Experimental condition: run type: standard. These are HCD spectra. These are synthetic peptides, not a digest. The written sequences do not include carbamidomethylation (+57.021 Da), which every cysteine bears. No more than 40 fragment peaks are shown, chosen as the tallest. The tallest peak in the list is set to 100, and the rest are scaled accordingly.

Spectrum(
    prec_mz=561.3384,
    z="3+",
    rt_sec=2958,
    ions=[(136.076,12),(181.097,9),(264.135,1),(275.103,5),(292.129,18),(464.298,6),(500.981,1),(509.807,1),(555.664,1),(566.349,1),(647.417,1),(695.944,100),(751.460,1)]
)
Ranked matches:
#1 YQPLERLPLAQILK | 0.60
#2 other | 0.40
Measured neutral mass: 1680.993 Da
Explained peaks: imm. Y at 136.076; a2 at 264.135; b2-NH3 at 275.103; b2 at 292.129; y12^3 at 464.298; parent-NH3^3 at 555.664; y11^2 at 647.417; y12^2 at 695.944; y13-NH3^2 at 751.460